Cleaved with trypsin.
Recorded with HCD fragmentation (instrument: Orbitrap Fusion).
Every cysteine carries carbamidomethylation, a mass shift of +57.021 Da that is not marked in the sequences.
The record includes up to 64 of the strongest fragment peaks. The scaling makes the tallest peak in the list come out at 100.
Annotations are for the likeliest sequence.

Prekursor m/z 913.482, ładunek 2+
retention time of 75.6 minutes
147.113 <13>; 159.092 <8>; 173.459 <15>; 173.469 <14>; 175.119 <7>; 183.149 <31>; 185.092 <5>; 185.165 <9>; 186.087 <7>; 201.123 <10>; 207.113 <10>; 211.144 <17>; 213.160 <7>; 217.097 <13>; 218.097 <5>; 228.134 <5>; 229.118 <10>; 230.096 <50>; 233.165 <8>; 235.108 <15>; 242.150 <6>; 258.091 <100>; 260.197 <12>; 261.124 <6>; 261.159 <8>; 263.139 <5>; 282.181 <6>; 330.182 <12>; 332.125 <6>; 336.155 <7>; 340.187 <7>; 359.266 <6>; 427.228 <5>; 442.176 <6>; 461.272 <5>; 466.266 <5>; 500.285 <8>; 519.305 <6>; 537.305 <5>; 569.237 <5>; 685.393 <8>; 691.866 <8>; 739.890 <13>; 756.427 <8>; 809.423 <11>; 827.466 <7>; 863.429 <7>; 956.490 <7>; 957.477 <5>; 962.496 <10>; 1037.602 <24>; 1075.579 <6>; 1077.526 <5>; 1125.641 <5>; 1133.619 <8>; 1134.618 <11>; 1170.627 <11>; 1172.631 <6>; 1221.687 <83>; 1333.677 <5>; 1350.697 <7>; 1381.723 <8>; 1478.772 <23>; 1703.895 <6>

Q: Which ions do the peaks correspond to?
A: [(147.113, "y1+ +K"), (260.197, "y2+ +L"), (359.266, "y3+ +V"), (685.393, "y5+ +YY"), (756.427, "y6+ +A"), (827.466, "y7+ +A"), (1037.602, "y9+ +PL"), (519.305, "y9++"), (1221.687, "y11+ +PS"), (1381.723, "y12+ +C"), (1478.772, "y13+ +P"), (739.890, "y13++"), (235.108, "b2+ +FS"), (217.097, "b2-H2O+"), (330.182, "b3-H2O+"), (207.113, "a2+"), (282.181, "int. PLA"), (442.176, "int. PCPS"), (466.266, "int. PSPLA"), (537.305, "int. PSPLAA")]

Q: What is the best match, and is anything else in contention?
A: FSLPCPSPLAAYYVLK
Estimated confidence: very strong, 99%

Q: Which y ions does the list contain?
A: y1, y2, y3, y5, y6, y7, y9, y11, y12 and y13.

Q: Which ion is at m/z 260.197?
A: The signal at m/z 260.197 corresponds to y2+, namely the last 2 residues (LK), charge 1+.